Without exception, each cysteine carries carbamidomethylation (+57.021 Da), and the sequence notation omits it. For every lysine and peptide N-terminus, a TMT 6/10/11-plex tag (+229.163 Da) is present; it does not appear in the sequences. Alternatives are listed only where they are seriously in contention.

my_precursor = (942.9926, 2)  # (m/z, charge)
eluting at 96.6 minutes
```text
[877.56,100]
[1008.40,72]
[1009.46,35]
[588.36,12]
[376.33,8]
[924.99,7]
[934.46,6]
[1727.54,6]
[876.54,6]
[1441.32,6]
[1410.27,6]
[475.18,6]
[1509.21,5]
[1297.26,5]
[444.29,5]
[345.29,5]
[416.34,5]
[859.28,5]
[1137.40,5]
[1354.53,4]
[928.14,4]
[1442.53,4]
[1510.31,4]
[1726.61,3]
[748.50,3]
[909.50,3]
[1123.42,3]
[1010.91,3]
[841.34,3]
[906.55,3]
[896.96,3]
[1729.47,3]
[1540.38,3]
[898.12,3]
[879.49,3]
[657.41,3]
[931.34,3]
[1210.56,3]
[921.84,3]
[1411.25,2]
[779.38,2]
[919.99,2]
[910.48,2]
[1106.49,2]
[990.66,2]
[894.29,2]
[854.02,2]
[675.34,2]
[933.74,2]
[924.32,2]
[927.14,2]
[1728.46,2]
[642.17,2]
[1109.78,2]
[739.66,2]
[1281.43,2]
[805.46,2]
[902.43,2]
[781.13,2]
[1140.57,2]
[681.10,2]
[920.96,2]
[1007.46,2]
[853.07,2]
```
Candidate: DVSGSSDPYCLVK - 0.99
Formula: C76[13C]8H135N17[15N]2O27S
Error: +0.1 ppm
Matched intensity: 64%
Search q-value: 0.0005
Precursor neutral mass: 1883.971 Da
Ions assigned: 376.33 is y1, 475.18 is y2, 588.36 is y3, 748.50 is y4, 1008.40 is y6, 1123.42 is y7, 1210.56 is y8, 1354.53 is y10, 444.29 is b2, 675.34 is b5, 877.56 is b7, 1137.40 is b9, 894.29 is y5-17, 1106.49 is y7-17, 859.28 is b7-18, 1009.46 is y6 isotope

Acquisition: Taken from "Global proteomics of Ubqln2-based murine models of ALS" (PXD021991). The study covers Homo sapiens and Mus musculus. Sample details: material: hippocampus; tmt channels: Ubqln2 knockout and wild type littermates mixed; method: TMT10-plex SPS-MS3, Orbitrap Fusion; fraction: 4. Enzyme: trypsin. Fragmentation type: CID. MS2 resolution: low (0.5 m/z tolerance).